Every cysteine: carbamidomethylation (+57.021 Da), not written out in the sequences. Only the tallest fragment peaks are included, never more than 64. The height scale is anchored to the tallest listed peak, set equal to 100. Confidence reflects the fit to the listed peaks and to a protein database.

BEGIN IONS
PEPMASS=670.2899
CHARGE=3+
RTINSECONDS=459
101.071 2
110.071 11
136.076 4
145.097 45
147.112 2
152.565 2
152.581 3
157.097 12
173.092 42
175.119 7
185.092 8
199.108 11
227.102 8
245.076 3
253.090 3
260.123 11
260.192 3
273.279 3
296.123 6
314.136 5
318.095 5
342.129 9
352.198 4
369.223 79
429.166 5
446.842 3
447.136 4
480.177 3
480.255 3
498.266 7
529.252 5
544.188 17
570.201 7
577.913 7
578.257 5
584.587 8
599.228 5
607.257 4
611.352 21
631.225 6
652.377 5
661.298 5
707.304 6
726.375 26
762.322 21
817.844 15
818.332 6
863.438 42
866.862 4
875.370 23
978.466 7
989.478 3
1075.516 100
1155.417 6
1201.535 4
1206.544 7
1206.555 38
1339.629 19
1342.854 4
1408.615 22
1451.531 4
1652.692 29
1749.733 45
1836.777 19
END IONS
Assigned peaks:
175.12	y1
369.22	y3
498.27	y4
611.35	y5
726.38	y6
863.44	y7
978.47	y8
1075.52	y9
1206.56	y10
661.30	y11^2
1408.62	y12
762.32	y13^2
1652.69	y14
1749.73	y15
875.37	y15^2
1836.78	y16
173.09	b2
260.12	b3
352.20	y3-17
480.26	y4-18
529.25	y9-18^2
817.84	y14-18^2
818.33	y14-17^2
866.86	y15-17^2
145.10	a2
157.10	internal SP-28
185.09	internal SP
199.11	internal PE-28
227.10	internal PE
245.08	internal ED
296.12	internal SPE-18
314.14	internal SPE
318.10	internal DSD
342.13	internal PED
447.14	internal EDSD
544.19	internal PEDSD
578.26	internal PDHDL
110.07	immonium H
Potential peptides: {"TASPEDSDMPDHDLEPPR": "99%"}
PTMs: none
Elemental formula: C82H125N23O34S
Calculated mass: 2007.8480 Da
Error: -0.1 ppm
Explained intensity: 85%
Observed mass: 2007.848 Da

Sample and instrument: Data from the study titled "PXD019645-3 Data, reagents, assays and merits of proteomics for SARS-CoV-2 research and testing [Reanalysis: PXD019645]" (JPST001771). Cell lysates digested, peptides fractionated into many fractions (possibly stable isotope labelled), analysed by LC-MS/MS on an Orbitrap Fusion Lumos; reanalysed with MaxQuant. Conditions of this sample: material: cells. Digested with trypsin. Source instrument: Orbitrap Fusion Lumos.